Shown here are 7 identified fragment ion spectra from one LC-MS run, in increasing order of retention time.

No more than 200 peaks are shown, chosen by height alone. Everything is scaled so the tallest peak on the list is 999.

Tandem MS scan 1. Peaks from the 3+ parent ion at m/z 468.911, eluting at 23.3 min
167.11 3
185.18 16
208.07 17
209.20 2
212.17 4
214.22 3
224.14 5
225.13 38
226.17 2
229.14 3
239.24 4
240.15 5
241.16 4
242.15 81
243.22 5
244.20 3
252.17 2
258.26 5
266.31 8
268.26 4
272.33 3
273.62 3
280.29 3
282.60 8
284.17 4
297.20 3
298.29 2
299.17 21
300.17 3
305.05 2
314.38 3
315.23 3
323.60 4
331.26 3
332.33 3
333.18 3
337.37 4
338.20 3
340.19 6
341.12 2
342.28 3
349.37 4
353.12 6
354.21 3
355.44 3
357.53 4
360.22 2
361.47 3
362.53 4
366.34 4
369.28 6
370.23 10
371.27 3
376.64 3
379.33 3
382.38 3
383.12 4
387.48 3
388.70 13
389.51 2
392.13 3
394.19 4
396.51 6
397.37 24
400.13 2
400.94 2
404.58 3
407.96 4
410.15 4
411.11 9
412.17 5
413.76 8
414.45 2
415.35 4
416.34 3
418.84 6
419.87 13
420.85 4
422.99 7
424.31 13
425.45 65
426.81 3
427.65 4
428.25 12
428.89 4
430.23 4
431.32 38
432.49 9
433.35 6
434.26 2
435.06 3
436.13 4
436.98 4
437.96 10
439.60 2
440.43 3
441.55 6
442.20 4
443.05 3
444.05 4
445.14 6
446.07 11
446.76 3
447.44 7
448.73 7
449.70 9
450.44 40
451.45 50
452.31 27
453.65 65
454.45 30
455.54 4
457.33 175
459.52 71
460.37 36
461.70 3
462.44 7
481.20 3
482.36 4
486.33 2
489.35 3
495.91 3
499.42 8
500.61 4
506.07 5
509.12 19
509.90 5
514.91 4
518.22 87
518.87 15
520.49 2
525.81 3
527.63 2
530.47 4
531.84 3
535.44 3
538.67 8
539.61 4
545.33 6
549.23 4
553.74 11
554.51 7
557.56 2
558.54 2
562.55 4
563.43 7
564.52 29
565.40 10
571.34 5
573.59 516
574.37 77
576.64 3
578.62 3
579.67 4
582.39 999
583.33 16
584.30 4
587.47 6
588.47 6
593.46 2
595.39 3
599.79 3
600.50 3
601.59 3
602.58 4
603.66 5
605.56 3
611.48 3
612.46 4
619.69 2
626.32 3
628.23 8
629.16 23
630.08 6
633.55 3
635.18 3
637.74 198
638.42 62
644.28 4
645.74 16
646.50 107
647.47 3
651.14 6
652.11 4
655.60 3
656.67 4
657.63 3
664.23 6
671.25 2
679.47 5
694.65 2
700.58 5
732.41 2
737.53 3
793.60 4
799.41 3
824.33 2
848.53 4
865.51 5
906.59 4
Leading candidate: LQQELNDK(+8.01)ENR(+10.01)
Est. probability: 99%
Annotated peaks:
b2-NH3+	225.13
b2+	242.15
y2+	299.17
y6++	397.37
y10+++	431.32
y7++	453.65
y8++	518.22
y4+	564.52
y4+ isotope	565.40
y9-H2O++	573.59
y9++	582.39
y10-H2O++ or y10-NH3++	637.74
y10++	646.50

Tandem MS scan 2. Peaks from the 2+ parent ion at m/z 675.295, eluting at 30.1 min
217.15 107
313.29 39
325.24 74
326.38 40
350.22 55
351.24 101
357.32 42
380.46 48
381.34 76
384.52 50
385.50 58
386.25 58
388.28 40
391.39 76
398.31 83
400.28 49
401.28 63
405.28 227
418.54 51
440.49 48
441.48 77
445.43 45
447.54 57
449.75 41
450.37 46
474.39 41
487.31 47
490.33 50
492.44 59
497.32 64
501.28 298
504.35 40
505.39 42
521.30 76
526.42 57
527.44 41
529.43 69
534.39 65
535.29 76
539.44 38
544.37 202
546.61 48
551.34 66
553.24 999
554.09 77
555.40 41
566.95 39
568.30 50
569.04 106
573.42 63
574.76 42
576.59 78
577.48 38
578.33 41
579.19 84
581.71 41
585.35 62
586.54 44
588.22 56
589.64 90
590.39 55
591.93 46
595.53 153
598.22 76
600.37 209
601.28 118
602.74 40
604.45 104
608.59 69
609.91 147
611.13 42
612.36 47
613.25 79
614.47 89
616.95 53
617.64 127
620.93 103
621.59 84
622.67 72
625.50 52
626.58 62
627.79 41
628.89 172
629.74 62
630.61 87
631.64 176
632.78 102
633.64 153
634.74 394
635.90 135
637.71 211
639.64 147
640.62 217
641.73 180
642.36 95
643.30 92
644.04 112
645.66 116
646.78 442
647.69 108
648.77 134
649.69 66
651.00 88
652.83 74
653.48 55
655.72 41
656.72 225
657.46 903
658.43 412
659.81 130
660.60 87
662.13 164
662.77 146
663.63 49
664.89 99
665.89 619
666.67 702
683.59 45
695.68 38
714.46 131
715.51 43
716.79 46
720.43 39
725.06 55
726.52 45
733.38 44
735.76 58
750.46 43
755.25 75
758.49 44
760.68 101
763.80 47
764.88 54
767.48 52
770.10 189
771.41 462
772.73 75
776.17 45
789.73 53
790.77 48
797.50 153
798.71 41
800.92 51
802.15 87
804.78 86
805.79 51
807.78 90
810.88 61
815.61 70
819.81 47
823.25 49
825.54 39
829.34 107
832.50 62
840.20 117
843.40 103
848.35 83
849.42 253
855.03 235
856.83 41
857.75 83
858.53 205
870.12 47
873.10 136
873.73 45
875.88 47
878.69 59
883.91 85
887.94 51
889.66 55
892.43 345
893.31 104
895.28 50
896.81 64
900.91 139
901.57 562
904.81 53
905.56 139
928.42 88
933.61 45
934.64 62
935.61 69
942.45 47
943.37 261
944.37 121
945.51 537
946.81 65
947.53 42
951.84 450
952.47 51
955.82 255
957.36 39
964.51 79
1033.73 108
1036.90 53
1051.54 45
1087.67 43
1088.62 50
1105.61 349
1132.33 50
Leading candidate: MIC(+57.02)SSGNVDSNR(+10.01)
Est. probability: 99%
Annotated peaks:
a2+	217.15
y3+	386.25
b3+	405.28
y4+	501.28
a5+	551.34
y10++	553.24
b5+	579.19
y5+	600.37
y11++	609.91
precursor-H2O++	666.67
y6+	714.46
y6+ isotope	715.51
b7+	750.46
y7+	771.41
b8+	849.42
y8+	858.53
y9-NH3+	928.42
y9+	945.51
b9+	964.51
b10+	1051.54
y10+	1105.61

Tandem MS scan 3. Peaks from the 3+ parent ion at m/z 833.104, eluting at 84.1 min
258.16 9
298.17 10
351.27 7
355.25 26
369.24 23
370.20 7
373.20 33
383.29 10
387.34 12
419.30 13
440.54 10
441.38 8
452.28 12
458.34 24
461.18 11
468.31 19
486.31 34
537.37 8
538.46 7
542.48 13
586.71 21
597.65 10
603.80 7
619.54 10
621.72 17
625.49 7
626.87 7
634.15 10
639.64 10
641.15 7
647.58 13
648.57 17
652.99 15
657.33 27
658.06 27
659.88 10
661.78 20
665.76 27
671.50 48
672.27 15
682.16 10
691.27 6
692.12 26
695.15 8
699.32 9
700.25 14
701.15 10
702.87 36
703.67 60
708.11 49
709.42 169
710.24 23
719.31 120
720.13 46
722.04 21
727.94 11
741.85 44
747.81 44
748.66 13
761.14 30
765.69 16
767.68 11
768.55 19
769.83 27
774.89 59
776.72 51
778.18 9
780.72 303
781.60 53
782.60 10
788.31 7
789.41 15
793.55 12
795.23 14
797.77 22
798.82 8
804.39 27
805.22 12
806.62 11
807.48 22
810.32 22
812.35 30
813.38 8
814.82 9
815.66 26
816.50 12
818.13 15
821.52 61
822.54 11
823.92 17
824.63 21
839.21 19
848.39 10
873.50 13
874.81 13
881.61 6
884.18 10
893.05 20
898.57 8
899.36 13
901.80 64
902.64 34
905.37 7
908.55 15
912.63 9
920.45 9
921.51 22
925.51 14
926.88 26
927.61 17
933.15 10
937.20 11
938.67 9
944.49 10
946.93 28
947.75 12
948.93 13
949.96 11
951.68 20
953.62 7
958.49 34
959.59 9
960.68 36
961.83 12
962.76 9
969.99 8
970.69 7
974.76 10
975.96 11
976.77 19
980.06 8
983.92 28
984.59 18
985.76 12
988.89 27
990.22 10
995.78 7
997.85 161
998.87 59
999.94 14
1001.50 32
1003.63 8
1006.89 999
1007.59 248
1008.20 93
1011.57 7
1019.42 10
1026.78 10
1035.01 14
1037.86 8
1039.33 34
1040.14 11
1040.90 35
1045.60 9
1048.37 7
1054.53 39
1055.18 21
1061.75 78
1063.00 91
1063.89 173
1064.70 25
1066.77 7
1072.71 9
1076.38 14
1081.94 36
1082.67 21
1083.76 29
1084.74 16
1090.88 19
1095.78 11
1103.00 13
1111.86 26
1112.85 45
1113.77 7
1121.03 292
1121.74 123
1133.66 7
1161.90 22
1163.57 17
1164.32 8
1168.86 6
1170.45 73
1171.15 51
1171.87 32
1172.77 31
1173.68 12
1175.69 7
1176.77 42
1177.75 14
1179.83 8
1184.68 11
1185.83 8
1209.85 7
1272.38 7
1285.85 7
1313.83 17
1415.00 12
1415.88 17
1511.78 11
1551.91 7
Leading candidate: SAVDLPIHLHTHDTSGNGLLTYK(+8.01)
Est. probability: 99%
Annotated peaks:
b4-H2O+	355.25
b4+	373.20
b5+	486.31
y12++	657.33
y13++	708.11
y19+++	709.42
b13++	719.31
y21+++	780.72
y9+	960.68
y9+ isotope	961.83
y18-H2O++ or y18-NH3++	997.85
y18++	1006.89
y10+	1061.75
y19++	1063.00
b10+	1083.76
b10+ isotope	1084.74
y20++	1121.03
y11+	1176.77
y11+ isotope	1177.75

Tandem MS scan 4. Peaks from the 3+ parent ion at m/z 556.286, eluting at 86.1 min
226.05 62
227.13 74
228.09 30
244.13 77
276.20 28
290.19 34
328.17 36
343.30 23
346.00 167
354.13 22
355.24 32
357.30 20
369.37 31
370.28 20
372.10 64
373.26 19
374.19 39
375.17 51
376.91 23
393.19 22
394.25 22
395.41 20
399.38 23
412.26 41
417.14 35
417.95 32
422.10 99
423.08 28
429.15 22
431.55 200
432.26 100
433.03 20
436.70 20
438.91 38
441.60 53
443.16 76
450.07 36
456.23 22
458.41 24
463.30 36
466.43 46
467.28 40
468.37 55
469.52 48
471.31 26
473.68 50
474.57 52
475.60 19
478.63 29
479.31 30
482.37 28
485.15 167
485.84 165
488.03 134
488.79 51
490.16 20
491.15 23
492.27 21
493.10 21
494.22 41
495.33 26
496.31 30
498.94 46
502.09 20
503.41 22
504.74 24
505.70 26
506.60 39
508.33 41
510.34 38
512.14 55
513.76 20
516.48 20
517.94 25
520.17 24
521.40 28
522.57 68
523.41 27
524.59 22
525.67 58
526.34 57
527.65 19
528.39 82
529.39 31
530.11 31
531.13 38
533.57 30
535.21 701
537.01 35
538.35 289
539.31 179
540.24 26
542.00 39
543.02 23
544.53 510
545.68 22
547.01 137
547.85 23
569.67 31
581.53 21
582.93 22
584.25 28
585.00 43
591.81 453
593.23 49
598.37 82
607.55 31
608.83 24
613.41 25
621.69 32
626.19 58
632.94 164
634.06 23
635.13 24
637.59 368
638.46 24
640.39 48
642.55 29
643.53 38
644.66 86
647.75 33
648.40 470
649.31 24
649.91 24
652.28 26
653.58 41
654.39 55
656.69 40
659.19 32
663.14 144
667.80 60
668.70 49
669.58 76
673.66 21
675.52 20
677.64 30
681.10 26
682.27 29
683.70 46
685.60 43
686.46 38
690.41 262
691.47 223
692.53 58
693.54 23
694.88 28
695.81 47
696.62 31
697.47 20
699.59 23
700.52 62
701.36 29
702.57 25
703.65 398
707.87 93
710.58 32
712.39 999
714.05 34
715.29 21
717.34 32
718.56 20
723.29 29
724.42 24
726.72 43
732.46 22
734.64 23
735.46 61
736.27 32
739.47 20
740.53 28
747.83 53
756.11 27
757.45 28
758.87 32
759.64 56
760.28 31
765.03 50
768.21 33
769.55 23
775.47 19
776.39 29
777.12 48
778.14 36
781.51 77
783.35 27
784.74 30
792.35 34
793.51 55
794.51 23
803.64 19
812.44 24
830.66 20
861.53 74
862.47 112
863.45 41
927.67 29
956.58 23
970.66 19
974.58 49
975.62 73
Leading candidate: DQQLIVFHDATVDR(+10.01)
Est. probability: 99%
Annotated peaks:
b2+	244.13
b4+	485.15
y8++	485.84
y9++	535.21
y10++	591.81
b5+	598.37
y11++	648.40
y12++	712.39

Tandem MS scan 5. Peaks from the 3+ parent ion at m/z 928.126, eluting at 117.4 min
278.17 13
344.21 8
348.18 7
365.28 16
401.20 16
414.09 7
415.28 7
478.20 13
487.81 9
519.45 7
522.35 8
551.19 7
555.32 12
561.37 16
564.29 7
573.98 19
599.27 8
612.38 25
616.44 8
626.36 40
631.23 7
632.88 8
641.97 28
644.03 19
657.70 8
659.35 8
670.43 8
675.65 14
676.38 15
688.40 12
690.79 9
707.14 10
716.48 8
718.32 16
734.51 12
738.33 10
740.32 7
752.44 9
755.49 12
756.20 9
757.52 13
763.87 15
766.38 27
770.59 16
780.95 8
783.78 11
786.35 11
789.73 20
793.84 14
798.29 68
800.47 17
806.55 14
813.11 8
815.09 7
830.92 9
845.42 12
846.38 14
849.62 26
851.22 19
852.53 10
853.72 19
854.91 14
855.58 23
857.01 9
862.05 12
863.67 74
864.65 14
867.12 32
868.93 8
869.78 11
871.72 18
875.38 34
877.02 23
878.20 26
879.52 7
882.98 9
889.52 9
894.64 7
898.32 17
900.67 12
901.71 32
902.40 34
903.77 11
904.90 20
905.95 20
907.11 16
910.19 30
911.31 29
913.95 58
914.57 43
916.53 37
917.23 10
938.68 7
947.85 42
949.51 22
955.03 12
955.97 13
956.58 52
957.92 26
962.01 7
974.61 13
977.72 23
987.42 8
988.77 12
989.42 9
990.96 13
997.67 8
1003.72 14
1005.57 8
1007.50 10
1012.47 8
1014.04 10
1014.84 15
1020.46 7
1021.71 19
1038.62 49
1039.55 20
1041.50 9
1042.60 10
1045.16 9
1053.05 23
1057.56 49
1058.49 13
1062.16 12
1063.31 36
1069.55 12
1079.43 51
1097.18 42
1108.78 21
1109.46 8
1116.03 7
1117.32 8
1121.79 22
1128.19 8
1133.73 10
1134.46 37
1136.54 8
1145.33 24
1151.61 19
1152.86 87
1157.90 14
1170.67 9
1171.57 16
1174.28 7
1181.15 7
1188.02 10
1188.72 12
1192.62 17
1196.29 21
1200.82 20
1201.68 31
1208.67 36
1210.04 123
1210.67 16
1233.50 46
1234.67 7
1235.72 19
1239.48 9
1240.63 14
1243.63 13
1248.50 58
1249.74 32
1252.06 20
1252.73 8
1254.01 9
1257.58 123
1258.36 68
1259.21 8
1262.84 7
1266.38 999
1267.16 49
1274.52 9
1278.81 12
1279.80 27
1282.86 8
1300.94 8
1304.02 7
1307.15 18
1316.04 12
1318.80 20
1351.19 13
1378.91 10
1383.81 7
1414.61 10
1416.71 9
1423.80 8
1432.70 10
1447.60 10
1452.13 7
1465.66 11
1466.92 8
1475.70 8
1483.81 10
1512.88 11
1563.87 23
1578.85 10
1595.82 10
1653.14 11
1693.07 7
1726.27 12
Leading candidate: GIGASLQHYNPLVDEMTSNEFNIPK(+8.01)
Est. probability: 99%
Annotated peaks:
y13++	766.38
b16++	863.67
b17++	913.95
y8+	956.58
y9+	1057.56
y9+ isotope	1058.49
b21++	1152.86
b22++	1210.04
b23-NH3++ or b23-H2O++	1257.58
b23++	1266.38

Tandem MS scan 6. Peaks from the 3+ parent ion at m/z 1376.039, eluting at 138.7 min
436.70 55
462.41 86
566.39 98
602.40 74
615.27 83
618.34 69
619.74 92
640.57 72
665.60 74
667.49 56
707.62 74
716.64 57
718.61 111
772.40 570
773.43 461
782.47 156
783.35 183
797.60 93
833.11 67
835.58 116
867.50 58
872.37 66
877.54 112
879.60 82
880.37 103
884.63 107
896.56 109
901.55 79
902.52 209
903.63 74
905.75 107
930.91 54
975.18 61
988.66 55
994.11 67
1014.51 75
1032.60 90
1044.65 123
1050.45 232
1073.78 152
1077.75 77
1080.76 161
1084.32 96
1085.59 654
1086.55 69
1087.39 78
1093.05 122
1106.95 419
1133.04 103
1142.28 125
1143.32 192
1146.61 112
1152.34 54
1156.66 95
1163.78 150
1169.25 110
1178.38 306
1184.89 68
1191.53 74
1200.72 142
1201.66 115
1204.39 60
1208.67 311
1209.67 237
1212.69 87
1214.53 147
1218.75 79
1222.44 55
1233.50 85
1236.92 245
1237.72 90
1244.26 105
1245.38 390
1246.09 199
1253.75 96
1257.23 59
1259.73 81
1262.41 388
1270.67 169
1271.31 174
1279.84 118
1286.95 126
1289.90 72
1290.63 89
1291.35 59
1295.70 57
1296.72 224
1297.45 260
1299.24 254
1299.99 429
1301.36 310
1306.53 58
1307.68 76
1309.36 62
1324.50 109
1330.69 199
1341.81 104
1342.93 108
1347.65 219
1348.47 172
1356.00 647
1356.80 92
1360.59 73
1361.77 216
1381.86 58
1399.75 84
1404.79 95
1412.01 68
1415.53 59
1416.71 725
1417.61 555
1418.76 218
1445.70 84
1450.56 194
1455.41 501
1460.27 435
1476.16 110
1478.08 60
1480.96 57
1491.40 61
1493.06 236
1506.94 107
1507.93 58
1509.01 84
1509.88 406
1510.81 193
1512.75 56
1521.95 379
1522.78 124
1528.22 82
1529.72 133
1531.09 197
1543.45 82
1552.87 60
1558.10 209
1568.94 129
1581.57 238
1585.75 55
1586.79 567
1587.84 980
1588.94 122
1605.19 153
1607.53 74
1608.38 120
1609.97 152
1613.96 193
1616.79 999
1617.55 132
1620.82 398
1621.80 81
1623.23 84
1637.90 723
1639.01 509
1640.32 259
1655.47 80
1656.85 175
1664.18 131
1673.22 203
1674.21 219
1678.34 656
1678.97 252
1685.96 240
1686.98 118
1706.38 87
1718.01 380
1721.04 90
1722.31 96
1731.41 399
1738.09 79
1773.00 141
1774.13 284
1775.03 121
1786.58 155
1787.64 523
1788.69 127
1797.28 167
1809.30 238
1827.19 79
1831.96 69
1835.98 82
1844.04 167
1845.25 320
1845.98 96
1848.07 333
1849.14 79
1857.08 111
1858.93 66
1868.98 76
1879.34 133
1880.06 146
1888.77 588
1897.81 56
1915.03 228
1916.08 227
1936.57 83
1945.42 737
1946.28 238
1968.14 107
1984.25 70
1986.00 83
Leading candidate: THLSDLDIANQSTLQPIK(+8.01)DIAASVGISEDALEPYGHYK(+8.01)
Est. probability: 99%
Annotated peaks:
b6+	667.49
y6+	772.40
b7+	782.47
y7+	901.55
y9+	1085.59
y9+ isotope	1086.55
b20++	1106.95
b21++	1142.28
y10+	1200.72
y10+ isotope	1201.66
b11+	1208.67
b11+ isotope	1209.67
y23++	1245.38
b24++ or b36+++	1270.67
b12+	1295.70
b25++	1299.24
y24++	1309.36
b26++	1356.00
y12+	1416.71
y12+ isotope	1417.61
b14+	1509.88
b14+ isotope	1510.81
y13+	1529.72
y14+	1586.79
y30++	1616.79
b15-NH3+	1620.82
b15-NH3+ isotope	1621.80
b15+	1637.90
b15+ isotope	1639.01
b32++	1678.34
y15+	1685.96
y15+ isotope	1686.98
y16+	1773.00
y17+	1844.04
b17+	1848.07
b17+ isotope	1849.14
y18+	1915.03
y18+ isotope	1916.08
b18+	1984.25

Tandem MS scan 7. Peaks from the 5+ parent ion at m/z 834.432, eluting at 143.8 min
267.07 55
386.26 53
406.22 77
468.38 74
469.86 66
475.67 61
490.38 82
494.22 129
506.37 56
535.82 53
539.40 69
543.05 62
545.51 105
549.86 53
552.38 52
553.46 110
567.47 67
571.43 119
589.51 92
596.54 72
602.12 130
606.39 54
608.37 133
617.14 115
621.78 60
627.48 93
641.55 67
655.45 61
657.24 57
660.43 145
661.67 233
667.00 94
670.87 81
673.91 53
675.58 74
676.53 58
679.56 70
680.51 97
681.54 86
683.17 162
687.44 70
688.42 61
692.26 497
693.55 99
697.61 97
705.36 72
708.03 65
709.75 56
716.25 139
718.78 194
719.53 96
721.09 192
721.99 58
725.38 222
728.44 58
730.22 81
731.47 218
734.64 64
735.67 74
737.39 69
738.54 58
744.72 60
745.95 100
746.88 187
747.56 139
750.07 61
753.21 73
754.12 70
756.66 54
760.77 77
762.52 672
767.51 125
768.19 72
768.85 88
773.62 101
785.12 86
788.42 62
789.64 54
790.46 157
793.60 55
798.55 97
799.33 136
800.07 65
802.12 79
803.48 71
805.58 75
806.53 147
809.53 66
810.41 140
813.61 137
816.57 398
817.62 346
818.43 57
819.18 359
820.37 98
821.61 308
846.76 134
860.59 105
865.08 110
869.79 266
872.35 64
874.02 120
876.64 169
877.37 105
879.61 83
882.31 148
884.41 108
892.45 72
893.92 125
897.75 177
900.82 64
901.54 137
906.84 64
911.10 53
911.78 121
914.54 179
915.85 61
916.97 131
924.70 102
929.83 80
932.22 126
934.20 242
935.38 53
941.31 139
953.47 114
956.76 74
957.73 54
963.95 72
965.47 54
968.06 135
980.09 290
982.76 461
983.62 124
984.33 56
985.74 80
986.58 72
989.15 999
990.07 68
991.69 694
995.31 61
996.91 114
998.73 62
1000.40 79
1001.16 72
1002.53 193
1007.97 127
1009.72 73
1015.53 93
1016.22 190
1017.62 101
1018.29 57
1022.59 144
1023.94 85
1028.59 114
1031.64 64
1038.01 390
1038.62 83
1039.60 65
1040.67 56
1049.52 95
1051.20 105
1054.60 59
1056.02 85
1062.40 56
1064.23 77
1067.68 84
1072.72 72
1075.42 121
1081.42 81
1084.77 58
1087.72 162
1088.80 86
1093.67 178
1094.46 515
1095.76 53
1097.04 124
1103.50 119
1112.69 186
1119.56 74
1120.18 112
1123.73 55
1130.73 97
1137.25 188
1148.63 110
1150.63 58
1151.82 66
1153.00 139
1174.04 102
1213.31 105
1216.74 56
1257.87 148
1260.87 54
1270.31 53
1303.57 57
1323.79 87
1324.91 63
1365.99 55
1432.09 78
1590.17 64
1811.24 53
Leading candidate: LGIDHIDLYQLHGGTIDDPLDETISAFDELK(+8.01)QEGIIR(+10.01)
Est. probability: 85%
Next best: none of these, 15%
Annotated peaks:
y4+	468.38
b19+++	692.26
y6+	725.38
y13++	762.52
y14++	819.18
b8+	877.37
y16++	934.20
b18++	989.15
y17++	991.69
b9-H2O+ or b28+++	1022.59
b19++	1038.01
b20++	1094.46
y9+ or b30+++	1103.50
b10-H2O+	1150.63

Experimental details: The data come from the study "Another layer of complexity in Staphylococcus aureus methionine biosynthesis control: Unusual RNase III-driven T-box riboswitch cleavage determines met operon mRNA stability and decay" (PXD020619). Biological source: Staphylococcus aureus subsp. aureus str. Newman. The digest was prepared with trypsin. Fragmentation | CID. Fragment tolerance: 0.5 m/z.